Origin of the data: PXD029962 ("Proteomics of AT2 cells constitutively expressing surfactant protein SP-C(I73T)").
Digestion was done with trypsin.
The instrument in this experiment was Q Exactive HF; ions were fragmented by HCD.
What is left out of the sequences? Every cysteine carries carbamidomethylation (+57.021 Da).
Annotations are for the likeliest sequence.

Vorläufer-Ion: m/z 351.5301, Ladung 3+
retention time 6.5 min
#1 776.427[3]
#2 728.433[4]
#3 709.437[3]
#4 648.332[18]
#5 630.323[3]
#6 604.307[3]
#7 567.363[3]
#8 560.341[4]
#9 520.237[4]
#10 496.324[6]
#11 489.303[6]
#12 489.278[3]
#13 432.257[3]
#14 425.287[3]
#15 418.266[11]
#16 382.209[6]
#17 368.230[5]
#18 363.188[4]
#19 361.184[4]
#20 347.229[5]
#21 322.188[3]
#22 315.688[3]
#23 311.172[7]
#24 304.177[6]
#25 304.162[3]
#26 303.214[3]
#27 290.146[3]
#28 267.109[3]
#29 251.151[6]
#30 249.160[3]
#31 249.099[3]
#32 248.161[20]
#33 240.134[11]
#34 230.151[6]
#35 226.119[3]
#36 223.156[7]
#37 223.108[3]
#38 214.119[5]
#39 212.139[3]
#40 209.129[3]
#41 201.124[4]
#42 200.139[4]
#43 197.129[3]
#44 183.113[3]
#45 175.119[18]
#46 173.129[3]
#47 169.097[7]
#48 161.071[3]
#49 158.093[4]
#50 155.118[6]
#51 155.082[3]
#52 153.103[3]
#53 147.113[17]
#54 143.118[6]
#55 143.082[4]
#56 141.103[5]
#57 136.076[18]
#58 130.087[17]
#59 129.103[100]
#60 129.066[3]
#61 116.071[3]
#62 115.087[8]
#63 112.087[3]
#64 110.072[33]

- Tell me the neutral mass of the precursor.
  1051.568 Da, the result of (m/z minus 1.00728) times 3.

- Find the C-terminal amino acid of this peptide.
  K, lysine.

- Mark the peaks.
  112.087	immonium R-NH3
129.103	y(1)-H2O
130.087	y(1)-NH3
136.076	immonium Y
147.113	y(1)
249.160	a(2)
432.257	y(3)
630.323	y(5)-H2O
648.332	y(5)
776.427	y(6)

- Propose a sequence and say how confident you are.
  1) IYKTDREK - 95%

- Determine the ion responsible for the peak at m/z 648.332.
  Peak at m/z 648.332, assigned y(5): the last 5 residues (TDREK), charge 1+.